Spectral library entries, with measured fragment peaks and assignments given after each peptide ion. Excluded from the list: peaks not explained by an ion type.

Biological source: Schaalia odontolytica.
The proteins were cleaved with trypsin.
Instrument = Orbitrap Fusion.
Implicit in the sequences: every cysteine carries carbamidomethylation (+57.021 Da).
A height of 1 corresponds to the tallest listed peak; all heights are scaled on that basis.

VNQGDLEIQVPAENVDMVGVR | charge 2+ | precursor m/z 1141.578
175.118 <0.01> = y1
331.208 <0.03> = y3
514.226 <0.02> = b5
561.317 <0.05> = y5
599.314 <0.02> = a6
610.285 <0.02> = b6-NH3
627.310 <0.02> = b6
676.344 <0.02> = y6
738.346 <0.02> = b7-H2O
739.318 <0.04> = b7-NH3
756.353 <0.05> = b7
775.416 <0.01> = y7
852.412 <0.04> = b8-NH3
869.436 <0.03> = b8
889.451 <0.06> = y8
962.465 <0.02> = y18-NH3²⁺
980.470 <0.03> = b9-NH3
997.502 <0.05> = b9
1018.495 <0.02> = y9
1079.527 <0.04> = b10-NH3
1089.537 <0.02> = y10
1096.560 <0.06> = b10
1169.561 <0.02> = y11-NH3
1186.586 <1.00> = y11
1285.655 <0.19> = y12
1396.705 <0.04> = y13-NH3
1413.712 <0.20> = y13
1526.792 <0.09> = y14
1655.821 <0.04> = y15
Chance of being right: 99%

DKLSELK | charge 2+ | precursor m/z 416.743
129.102 <0.75> = y1-H2O
130.086 <0.16> = y1-NH3
147.113 <0.27> = y1
173.128 <0.04> = int. LS-CO
183.112 <0.04> = int. LS-H2O
201.123 <0.04> = int. LS
217.081 <0.07> = int. SE
226.118 <0.27> = b2-H2O
227.100 <0.03> = b2-NH3
242.185 <0.05> = y2-H2O
244.129 <0.11> = b2
260.197 <0.42> = y2
312.155 <0.17> = int. LSE-H2O
330.164 <0.17> = int. LSE
339.203 <0.12> = b3-H2O
350.715 <0.07> = y6-NH3²⁺
357.212 <0.08> = b3
371.228 <0.09> = y3-H2O
389.237 <0.06> = y3
407.737 <0.03> = precursor-H2O²⁺
408.228 <0.04> = precursor-NH3²⁺
443.247 <0.06> = int. LSEL
458.260 <0.03> = y4-H2O
476.271 <0.56> = y4
555.277 <0.04> = b5-H2O
571.344 <0.04> = y5-H2O
573.287 <0.06> = b5
589.355 <1.00> = y5
717.448 <0.16> = y6
832.476 <0.19> = precursor
Chance of being right: 99%

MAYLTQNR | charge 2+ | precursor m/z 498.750
136.076 <0.39> = immonium Y
175.090 <0.19> = a2
175.117 <0.06> = y1
203.085 <0.16> = b2
249.159 <0.14> = int. YL-CO
277.155 <0.04> = int. YL
289.158 <0.03> = y2
366.148 <0.09> = b3
417.222 <0.08> = y3
501.244 <0.03> = y4-NH3
518.267 <0.60> = y4
613.338 <0.04> = y5-H2O
614.327 <0.04> = y5-NH3
631.351 <0.60> = y5
776.403 <0.07> = y6-H2O
777.394 <0.04> = y6-NH3
794.415 <1.00> = y6
848.424 <0.07> = y7-NH3
865.450 <0.59> = y7
Chance of being right: 99%